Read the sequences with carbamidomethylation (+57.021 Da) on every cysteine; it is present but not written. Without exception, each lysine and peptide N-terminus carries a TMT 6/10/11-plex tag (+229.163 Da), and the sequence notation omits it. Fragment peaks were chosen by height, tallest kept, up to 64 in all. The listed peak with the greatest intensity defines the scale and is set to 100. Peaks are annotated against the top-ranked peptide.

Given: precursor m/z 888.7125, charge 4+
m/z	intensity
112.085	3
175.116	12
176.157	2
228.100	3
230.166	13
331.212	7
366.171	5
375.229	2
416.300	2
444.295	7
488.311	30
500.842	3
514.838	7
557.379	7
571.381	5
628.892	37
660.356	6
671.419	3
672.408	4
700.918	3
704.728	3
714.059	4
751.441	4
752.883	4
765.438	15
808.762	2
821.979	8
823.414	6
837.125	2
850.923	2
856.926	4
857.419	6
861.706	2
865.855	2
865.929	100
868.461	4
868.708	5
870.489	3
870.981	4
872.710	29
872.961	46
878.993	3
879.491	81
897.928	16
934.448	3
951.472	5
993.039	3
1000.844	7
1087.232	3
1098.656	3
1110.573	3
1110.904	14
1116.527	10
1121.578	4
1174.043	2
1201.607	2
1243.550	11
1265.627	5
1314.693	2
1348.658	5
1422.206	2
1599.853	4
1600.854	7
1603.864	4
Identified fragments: 112.085 [imm. R-NH3], 175.116 [y1], 230.166 [cleaved tag], 331.212 [b1], 375.229 [y3], 416.300 [a2], 444.295 [b2], 488.311 [y4], 514.838 [b5 2+], 557.379 [b3], 571.381 [b6 2+], 628.892 [b7 2+], 660.356 [y6], 671.419 [b4], 672.408 [b8 2+], 700.918 [b9 2+], 714.059 [b15 3+], 765.438 [b10 2+], 821.979 [b11 2+], 823.414 [y7], 865.929 [y16-CH4SO 2+], 870.489 [b12-H2O 2+], 870.981 [b12-NH3 2+], 872.710 [parent-CH4SO 4+], 872.961 [parent-CH4SO 4+ M+1], 879.491 [b12 2+], 897.928 [y16 2+], 934.448 [y8-NH3], 951.472 [y8], 1121.578 [y10], 1265.627 [y12], 1348.658 [y13-CH4SO]
Interpretation: TILNKIDSGELDPERM[Oxidation]GSGIQYGDISLR
Conf.: confident
Runners-up: none found
PTMs: oxidation on M16 | Calculated mass: 3550.8707 Da | Precursor error: -14.0 ppm | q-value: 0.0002 | Protein: Ras-related protein Rab-4B (Rab4b, Q91ZR1) | Position in protein: 168-195 | Organism: Mus musculus | Measured neutral mass: 3550.821 Da

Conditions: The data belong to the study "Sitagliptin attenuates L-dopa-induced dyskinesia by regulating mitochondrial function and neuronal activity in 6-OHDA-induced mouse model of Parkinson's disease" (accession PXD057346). Sample source (organism): Mus musculus. Experimental condition: run type: fraction series; material: striatum; mixed conditions: vehicle + L-dopa and sitagliptin + L-dopa; fraction: fraction 11. Proteolysis was carried out with trypsin. Instrument = Orbitrap Exploris 240; fragmentation = HCD.